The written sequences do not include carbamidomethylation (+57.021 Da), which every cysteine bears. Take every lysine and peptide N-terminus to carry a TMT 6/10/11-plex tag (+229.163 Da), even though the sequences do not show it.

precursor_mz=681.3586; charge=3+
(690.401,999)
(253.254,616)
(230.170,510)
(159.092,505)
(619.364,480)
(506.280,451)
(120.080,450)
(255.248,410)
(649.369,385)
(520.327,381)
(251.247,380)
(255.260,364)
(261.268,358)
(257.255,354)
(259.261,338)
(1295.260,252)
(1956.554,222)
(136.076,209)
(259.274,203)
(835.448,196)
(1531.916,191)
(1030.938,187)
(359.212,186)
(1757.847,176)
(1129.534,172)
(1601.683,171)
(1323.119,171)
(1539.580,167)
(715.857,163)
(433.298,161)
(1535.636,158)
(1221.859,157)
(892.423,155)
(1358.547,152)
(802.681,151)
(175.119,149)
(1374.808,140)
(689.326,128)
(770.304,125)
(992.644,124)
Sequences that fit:
#1 EFLAPGSEFWESGK - high, 99%
Modifications: only the fixed ones
Error: -1.1 ppm
Intensity explained: 42%
Residues the ladder does not order: P5-F9, G13-K14
Peak labels:
y2 433.298
y3 520.327
y4 649.369
y5 835.448
b1 359.212
b2 506.280
b3 619.364
b4 690.401
Imm-F 120.080
Imm-W 159.092
intact tag 230.170

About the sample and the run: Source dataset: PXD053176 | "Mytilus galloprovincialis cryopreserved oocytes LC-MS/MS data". Sample origin: Mytilus galloprovincialis. The sample: material: oocytes; multiplexed conditions: seawater control, DMSO 1.5 M, ethylene glycol 1.5 M, each cryoprotectant with flash freezing or monitored slow freezing; fraction: 5. Peptides were produced with trypsin as the protease. Measured on LTQ Orbitrap Elite.